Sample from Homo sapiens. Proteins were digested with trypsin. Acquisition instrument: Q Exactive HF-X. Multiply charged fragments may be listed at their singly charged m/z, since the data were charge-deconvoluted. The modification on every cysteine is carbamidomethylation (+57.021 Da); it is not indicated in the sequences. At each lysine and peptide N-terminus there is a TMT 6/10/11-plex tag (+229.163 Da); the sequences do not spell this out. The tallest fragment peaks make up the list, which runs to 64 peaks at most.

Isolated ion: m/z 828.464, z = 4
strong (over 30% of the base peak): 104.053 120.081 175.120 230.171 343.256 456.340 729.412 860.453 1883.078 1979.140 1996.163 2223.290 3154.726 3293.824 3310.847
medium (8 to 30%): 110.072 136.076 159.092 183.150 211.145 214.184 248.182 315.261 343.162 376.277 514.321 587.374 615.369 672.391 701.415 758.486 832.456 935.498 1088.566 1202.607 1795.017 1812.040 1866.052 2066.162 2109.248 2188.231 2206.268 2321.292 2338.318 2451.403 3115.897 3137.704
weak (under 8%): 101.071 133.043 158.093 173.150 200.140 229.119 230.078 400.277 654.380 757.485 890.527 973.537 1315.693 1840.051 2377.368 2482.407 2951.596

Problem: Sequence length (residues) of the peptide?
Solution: Residues: 27.

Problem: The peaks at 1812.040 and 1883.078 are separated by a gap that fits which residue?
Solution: The separation is 71.038, consistent with alanine (A) at residue mass 71.037.

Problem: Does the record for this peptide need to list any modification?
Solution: No, there is none to report.

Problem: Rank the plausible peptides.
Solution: IGNTGGMLDNILASKLYRPGSVAYVSR (confidence 99%)

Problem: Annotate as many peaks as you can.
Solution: 230.17 = whole tag | 3310.85 = p+ | 1996.16 = y16+ | 1883.08 = y15+ | 729.41 = b6+ | 860.45 = b7+ | 2223.29 = y18+ | 343.26 = b1+ | 175.12 = y1+ | 104.05 = immonium M | 1979.14 = y16-NH3+ | 136.08 = immonium Y | 935.50 = y9+ | 2338.32 = y19+ | 1088.57 = b9+ | 1202.61 = b10+ | 1866.05 = y15-NH3+ | 1812.04 = y14+ | 2109.25 = y17+ | 2451.40 = y20+ | 587.37 = a4+ | 315.26 = a1+ | 1795.02 = y14-NH3+ | 514.32 = b3+ | 832.46 = a7+ | 672.39 = b5+ | 2321.29 = y19-NH3+ | 615.37 = b4+ | 2206.27 = y18-NH3+ | 701.42 = a6+ | 343.16 = int. LDN | 973.54 = b8+ | 158.09 = y1-NH3+ | 654.38 = b5-H2O+ | 230.08 = int. DN | 400.28 = b2+ | 1315.69 = b11+ | 2951.60 = y26-NH3+ | 229.12 = int. LD